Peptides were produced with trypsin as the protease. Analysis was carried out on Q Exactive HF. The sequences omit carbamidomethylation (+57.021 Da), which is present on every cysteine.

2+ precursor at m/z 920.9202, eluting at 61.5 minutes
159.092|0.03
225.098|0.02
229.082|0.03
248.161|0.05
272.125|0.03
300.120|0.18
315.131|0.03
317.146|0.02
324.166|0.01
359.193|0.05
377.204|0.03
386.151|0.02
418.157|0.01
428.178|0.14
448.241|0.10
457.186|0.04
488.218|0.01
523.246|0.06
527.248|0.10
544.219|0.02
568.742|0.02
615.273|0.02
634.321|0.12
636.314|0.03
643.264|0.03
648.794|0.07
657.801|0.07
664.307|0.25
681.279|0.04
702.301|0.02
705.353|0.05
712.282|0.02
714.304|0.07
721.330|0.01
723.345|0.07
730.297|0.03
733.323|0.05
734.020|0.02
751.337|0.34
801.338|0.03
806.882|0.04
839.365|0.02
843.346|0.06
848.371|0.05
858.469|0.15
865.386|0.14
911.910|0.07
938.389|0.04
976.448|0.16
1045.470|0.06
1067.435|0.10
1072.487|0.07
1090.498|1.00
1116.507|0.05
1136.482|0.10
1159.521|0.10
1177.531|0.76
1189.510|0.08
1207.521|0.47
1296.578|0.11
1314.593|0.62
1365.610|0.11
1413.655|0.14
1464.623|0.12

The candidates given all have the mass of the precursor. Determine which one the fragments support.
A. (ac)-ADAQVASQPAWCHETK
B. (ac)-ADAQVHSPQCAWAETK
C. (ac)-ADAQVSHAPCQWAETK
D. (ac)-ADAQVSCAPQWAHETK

Answer: B
Matched b and y ions: 11 for A, 23 for B, 16 for C and 11 for D.

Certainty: very high, 99%
Peak assignments:
159.092  imm. W
225.098  int(HS)
229.082  b_2
248.161  y_2
272.125  a_3
300.120  b_3
315.131  int(DAQ)
324.166  int(VHS)
359.193  y_3-H2O
377.204  y_3
386.151  int(PQC)
418.157  int(CAW)
428.178  b_4
448.241  y_4
457.186  int(PQCA)
488.218  y_8-H2O(2+)
527.248  b_5
568.742  b_10(2+)
634.321  y_5
636.314  a_6
643.264  int(PQCAW)
648.794  y_11-H2O(2+)
657.801  y_11(2+)
664.307  b_6
705.353  y_6
714.304  int(PQCAWA)
723.345  a_7
733.323  b_7-H2O
751.337  b_7
806.882  y_14(2+)
848.371  y_7-NH3
865.386  y_7
911.910  precursor-H2O(2+)
976.448  b_9
1072.487  y_9-H2O
1090.498  y_9
1136.482  b_10
1159.521  y_10-H2O
1177.531  y_10
1189.510  b_11-H2O
1207.521  b_11
1296.578  y_11-H2O
1314.593  y_11
1413.655  y_12
1464.623  b_13